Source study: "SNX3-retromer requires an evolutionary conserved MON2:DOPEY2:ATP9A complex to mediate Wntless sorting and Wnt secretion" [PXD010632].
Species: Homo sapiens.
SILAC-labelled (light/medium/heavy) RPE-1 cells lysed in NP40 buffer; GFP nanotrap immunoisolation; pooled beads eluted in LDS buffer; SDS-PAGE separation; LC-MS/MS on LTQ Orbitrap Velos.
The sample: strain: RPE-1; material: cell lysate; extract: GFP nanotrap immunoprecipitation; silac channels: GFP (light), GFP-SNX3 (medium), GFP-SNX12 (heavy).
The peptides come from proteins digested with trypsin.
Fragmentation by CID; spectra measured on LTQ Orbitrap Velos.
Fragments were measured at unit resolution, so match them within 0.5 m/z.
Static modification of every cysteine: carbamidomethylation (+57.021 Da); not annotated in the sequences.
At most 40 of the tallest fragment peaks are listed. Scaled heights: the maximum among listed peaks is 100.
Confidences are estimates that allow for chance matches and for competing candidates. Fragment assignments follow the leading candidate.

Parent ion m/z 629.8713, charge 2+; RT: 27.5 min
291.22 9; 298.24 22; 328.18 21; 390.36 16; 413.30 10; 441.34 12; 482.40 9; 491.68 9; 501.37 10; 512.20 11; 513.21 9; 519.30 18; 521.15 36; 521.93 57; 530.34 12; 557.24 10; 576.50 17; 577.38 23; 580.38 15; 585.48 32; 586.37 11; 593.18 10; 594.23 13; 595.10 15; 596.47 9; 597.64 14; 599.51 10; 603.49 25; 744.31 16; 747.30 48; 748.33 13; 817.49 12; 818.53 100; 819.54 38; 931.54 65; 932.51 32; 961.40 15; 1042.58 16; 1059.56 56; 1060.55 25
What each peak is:
y2	291.22
b3	328.18
y3	390.36
a4	413.30
b4	441.34
y4-H2O	501.37
b5	512.20
y4	519.30
y9++	530.34
y10-H2O++	585.48
y10++	594.23
y6	747.30
y6 iso1	748.33
y7	818.53
y7 iso1	819.54
y8	931.54
y8 iso1	932.51
y9-NH3	1042.58
y9	1059.56
y9 iso1	1060.55
Likeliest peptide: AQQLAEVEVK[Label:13C(6)15N(2)]K[Label:13C(6)15N(2)]
Probability: 99%
Not ruled out: none
Molecular formula: C42[13C]12H95N11[15N]4O18
Theoretical neutral mass: 1257.7263 Da
Error: +1.3 ppm
Explained intensity: 62%
Organism: Homo sapiens
Stretches of unproven order: E6-V7